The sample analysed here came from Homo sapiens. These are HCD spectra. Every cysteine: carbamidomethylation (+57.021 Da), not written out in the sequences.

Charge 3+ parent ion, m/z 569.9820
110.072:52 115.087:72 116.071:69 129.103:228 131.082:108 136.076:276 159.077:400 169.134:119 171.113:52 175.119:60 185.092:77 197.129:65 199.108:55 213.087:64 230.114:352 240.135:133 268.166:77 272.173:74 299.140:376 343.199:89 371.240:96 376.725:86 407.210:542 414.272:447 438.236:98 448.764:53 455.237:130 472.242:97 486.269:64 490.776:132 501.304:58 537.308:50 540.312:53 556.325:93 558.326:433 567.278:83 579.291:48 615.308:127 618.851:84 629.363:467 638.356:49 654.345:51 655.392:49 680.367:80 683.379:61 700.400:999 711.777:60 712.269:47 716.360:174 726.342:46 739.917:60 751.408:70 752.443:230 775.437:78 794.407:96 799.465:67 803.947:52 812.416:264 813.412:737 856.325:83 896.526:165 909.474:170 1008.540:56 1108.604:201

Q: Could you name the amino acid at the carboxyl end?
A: Residue: lysine (K).

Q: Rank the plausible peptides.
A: TGALEKPDPVAAGSPGLK (99%)

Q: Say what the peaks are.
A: y1-H2O at 129.103, a2 at 131.082, b2 at 159.077, internal PV-CO at 169.134, internal VA at 171.113, internal SP at 185.092, internal PV at 197.129, internal PD at 213.087, b3 at 230.114, internal PVA at 268.166, b4 at 343.199, y4 at 414.272, internal KPDP at 438.236, y10++ at 448.764, b9++ at 455.237, b5 at 472.242, y5 at 501.304, y6-H2O at 540.312, y6 at 558.326, y13++ at 618.851, y7 at 629.363, b7-NH3 at 680.367, y14++ at 683.379, y8 at 700.400, b16-NH3++ at 716.360, y15++ at 739.917, y16++ at 775.437, b8-H2O at 794.407, y9 at 799.465, y17++ at 803.947, b8 at 812.416, y10 at 896.526, b9 at 909.474, b10 at 1008.540, y12 at 1108.604

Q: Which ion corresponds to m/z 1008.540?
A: Assignment for m/z 1008.540: b10, i.e. the first 10 residues (TGALEKPDPV), charge 1+.

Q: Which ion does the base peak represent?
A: For m/z 700.400, the assignment is y8: the last 8 residues (AAGSPGLK), charge 1+.